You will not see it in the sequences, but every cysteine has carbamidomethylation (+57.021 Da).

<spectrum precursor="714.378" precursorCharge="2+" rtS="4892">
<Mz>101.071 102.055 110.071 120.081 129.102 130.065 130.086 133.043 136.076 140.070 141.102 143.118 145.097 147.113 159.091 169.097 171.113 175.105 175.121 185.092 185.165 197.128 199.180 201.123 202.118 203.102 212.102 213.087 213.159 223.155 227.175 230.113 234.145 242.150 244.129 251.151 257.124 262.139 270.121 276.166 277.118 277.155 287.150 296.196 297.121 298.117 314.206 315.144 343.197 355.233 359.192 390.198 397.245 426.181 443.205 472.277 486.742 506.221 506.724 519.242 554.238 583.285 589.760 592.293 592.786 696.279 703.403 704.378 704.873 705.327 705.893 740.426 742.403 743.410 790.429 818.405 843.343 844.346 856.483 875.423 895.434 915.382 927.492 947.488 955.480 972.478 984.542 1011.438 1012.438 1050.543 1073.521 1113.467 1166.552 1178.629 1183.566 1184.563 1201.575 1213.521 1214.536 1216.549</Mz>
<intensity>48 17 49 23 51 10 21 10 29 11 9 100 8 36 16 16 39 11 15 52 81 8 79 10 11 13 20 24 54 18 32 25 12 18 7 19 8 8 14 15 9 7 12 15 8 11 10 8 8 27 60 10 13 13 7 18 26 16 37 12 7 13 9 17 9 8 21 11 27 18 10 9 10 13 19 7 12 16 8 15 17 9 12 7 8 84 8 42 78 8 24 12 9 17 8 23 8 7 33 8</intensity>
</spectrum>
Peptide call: IIQTPGLWENEK (confident)
Mods: none; Chemical formula: C65H102N16O20; Calculated mass: 1426.7456 Da; Cleavages seen: 9 of 11; From protein: small monomeric GTPase (NEMVEDRAFT_v1g184492, A7S1E6); Protein positions: 169-180; Protein's organism: Nematostella vectensis; Order taken from the database: N10-E11
Fragment annotation: imm Q = 101.071; imm E = 102.055; y1-H2O = 129.102; y1-NH3 = 130.086; y1 = 147.113; imm W = 159.091; a2 = 199.180; b2 = 227.175; int(IQT) = 343.197; b3 = 355.233; y3 = 390.198; y8²⁺ = 486.742; y4 = 519.242; int(PGLWE) = 583.285; y10-H2O²⁺ = 592.293; y10-NH3²⁺ = 592.786; y5 = 705.327; y6 = 818.405; y7 = 875.423; y8 = 972.478; y9 = 1073.521; y10-H2O = 1183.566; y10-NH3 = 1184.563; y10 = 1201.575

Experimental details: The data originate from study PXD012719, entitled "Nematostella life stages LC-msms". Sample species: Nematostella vectensis. Protein cleavage by trypsin. The mass spectrometer used was Q Exactive, with HCD as the fragmentation method.